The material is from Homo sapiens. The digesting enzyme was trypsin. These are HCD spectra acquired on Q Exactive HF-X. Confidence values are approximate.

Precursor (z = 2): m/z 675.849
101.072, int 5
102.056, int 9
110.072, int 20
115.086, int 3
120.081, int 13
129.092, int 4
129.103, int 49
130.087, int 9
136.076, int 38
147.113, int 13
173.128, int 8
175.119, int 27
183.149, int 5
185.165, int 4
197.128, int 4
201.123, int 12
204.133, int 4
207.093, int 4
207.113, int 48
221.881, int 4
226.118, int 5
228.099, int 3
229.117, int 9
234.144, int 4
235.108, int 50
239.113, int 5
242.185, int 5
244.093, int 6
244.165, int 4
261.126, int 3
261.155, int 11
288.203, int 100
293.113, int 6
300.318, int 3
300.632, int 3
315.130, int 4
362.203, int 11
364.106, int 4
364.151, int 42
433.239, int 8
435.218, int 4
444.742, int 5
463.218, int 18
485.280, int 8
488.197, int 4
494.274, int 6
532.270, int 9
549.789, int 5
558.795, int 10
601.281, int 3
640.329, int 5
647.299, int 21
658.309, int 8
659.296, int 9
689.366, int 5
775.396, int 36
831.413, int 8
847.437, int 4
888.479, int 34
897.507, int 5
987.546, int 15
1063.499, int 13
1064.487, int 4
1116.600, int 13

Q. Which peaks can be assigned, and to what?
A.
* 175.12 = y1 +R
* 288.20 = y2 +L
* 532.27 = y4 +ED
* 647.30 = y5 +D
* 775.40 = y6 +K
* 888.48 = y7 +L
* 444.74 = y7^2
* 987.55 = y8 +V
* 494.27 = y8^2
* 1116.60 = y9 +E
* 558.80 = y9^2
* 640.33 = y10^2 +Y
* 235.11 = b2 +AY
* 364.15 = b3 +E
* 463.22 = b4 +V
* 1063.50 = b9
* 485.28 = y8-H2O^2
* 549.79 = y9-H2O^2
* 207.11 = a2
* 201.12 = internal EV-CO
* 229.12 = internal EV
* 242.19 = internal LK
* 293.11 = internal YE
* 488.20 = internal KDED
* 102.06 = imm. E
* 136.08 = imm. Y

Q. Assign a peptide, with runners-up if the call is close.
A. AYEVLKDEDLR
Reliability: 99%
Close rivals: n/a